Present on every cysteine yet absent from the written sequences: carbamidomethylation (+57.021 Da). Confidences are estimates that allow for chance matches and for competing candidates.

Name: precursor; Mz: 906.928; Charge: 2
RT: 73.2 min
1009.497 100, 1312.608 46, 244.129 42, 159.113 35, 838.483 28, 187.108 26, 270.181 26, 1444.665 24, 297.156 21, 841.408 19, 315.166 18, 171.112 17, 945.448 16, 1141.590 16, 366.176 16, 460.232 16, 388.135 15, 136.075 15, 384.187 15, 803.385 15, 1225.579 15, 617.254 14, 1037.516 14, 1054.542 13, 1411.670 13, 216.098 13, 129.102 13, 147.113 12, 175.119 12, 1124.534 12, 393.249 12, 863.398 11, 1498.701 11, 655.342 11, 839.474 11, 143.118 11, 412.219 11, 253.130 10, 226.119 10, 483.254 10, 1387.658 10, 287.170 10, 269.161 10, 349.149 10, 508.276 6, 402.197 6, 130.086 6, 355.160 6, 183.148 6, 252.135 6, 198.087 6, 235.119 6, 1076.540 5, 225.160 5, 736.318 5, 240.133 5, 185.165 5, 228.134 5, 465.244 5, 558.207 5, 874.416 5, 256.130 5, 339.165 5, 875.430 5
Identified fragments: 147.113 = y1; 393.249 = y3; 508.276 = y4; 655.342 = y5; 841.408 = y7; 1009.497 = y9; 1124.534 = y10; 1225.579 = y11; 1312.608 = y12; 1411.670 = y13; 1498.701 = y14; 187.108 = b2; 244.129 = b3; 315.166 = b4; 402.197 = b5; 129.102 = y1-H2O; 130.086 = y1-NH3; 226.119 = b3-H2O; 297.156 = b4-H2O; 384.187 = b5-H2O; 483.254 = b6-H2O; 159.113 = a2; 287.170 = a4; 198.087 = GAS-H2O internal; 216.098 = GAS internal; 228.134 = VGA internal; 355.160 = PAGE internal; 617.254 = PAGEFD internal
Sequence: SVGASVSTDPAGEFDFVK
Confidence in the match: 0.90
PTMs: none
Chemical formula: C80H121N19O29
Calculated monoisotopic mass: 1811.8578 Da
Protein's organism: Phaeocystis antarctica
Measured neutral mass: 1811.841 Da
Order not shown by the fragments: S1-V2, P10-A11, G12-E13, F16-V17

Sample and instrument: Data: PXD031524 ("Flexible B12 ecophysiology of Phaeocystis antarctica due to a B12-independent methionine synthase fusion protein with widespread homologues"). The sample is from Phaeocystis antarctica. Tryptic digests of culture proteins; trap and C18 reverse-phase nano-LC (140 min gradient) on a Q Exactive Orbitrap, data-dependent top-10 MS2, label-free. The enzyme used for digestion was trypsin. The mass spectrometer was Q Exactive.